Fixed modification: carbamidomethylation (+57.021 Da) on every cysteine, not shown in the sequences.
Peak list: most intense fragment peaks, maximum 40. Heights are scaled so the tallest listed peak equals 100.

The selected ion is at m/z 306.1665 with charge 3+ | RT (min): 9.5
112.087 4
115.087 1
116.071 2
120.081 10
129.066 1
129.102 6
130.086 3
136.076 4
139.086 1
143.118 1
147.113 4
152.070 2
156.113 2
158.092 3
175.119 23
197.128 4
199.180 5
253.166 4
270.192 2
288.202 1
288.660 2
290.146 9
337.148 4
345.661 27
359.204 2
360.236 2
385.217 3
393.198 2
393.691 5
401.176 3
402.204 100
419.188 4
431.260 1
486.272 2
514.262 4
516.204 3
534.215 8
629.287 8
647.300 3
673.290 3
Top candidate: LIRDEDR
Confidence in the match: very high
Formula: C37H65N13O14
Monoisotopic mass: 915.4774 Da
Explained intensity: 76%
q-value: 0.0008
Neutral mass: 915.478 Da
Annotation:
ion	m/z
immonium R-NH3	112.087
y1-NH3	158.092
y1	175.119
a2	199.180
internal IR	270.192
y2	290.146
y5-NH3++	337.148
y5++	345.661
internal IRD	385.217
y6-H2O++	393.198
y6-NH3++	393.691
y3-H2O	401.176
y6++	402.204
y3	419.188
internal IRDE	514.262
y4-H2O	516.204
y4	534.215
y5-NH3	673.290

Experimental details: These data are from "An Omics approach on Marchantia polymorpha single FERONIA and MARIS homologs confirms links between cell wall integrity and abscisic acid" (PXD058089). Sample: Marchantia polymorpha. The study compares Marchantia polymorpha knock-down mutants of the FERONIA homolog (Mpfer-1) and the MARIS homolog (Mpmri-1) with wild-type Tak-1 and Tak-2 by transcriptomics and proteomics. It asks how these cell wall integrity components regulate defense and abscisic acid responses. Recorded for this sample: run type: fraction series; material: thallus with rhizoids; pooled conditions: Tak-1, Tak-2, Mpfer-1, Mpmri-1; extract: strong cation exchange fractionation; fraction: SCX fraction 7. Enzymatic digestion was performed using trypsin. Run on Q Exactive Plus, fragmented with HCD.